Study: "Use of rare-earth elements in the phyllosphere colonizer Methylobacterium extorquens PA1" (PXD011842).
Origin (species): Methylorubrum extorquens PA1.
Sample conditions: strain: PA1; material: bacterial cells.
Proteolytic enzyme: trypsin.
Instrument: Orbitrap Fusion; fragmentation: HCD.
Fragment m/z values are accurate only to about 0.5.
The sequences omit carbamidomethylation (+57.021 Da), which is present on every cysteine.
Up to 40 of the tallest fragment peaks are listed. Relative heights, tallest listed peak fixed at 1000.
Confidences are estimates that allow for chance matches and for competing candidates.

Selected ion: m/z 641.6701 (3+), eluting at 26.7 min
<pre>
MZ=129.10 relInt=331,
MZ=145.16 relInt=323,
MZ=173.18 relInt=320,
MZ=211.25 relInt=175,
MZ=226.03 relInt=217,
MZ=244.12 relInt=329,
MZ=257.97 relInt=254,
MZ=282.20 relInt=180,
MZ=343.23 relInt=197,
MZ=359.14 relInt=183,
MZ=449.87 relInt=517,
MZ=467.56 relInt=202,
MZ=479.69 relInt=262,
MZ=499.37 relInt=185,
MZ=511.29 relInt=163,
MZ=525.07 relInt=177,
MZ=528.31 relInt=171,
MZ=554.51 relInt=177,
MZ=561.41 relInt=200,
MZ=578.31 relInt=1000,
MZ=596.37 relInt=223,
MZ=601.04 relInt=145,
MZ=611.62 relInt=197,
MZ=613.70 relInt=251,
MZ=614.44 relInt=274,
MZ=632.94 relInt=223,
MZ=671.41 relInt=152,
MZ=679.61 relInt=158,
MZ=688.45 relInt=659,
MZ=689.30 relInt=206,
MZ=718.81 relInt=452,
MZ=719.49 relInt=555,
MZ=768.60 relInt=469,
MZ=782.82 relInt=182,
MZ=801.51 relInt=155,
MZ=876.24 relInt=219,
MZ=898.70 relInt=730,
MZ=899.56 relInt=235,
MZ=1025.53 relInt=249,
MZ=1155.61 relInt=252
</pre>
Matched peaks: a2 (145.16); b2 (173.18); b3 (244.12); y3 (343.23); b4 (359.14); y8++ (449.87); y13+++ (479.69); y5-NH3 (511.29); y5 (528.31); y10++ (578.31); y11++ (613.70); y6-NH3 (671.41); y6 (688.45); y6 isotope (689.30); y13++ (718.81); b8 (768.60); y14++ or b15-NH3++ (782.82); y7 (801.51); y16++ (876.24); y8 (898.70); y8 isotope (899.56); b10 (1025.53); y10 (1155.61)
Suggested sequence: TAADKPLAPCPICGKPAR (confidence 99%)
Mods: only the fixed ones
Chemical formula: C82H139N25O24S2
Monoisotopic mass: 1921.9866 Da
Share of listed intensity explained: 66%
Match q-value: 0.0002
From protein: DNA gyrase inhibitor YacG (yacG, A9W613)
Protein's organism: Methylorubrum extorquens
Observed mass: 1921.988 Da
Order not shown by the fragments: T1-A2, P6-L7, P9-C10, G14-K15, P16-R18